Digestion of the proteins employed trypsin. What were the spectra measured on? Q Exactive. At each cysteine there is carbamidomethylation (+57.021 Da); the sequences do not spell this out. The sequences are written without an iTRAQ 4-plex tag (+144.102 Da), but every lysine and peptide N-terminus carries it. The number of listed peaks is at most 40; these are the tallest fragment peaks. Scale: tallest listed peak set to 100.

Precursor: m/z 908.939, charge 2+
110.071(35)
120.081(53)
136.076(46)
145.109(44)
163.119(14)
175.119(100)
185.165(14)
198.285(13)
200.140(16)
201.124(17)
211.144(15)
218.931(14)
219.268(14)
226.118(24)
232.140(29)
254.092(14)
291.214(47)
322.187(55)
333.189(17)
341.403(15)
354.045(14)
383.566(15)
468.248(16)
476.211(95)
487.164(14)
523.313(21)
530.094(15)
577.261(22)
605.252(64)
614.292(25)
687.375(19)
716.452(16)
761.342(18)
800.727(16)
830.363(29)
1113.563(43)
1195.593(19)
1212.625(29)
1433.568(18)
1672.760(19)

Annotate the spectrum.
{"y1 +R": 175.12, "y2 +F": 322.19, "y4 +YE": 614.29, "y9": 1113.56, "y10 +V": 1212.63, "b1 +S": 232.14, "b3 +ED": 476.21, "b4 +E": 605.25, "b6 +VG": 761.34, "y10-NH3": 1195.59, "b7-H2O": 830.36, "a2": 333.19, "a4": 577.26, "internal-SL": 201.12, "Imm-F": 120.08, "Imm-Y": 136.08, "whole tag": 145.11}

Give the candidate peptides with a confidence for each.
SEDEVGSLIEYEFR (confidence 99%)

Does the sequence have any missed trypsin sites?
No, none.

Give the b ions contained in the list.
b1, b3, b4 and b6.

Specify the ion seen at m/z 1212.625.
The signal at m/z 1212.625 corresponds to y10, namely the last 10 residues (VGSLIEYEFR), charge 1+.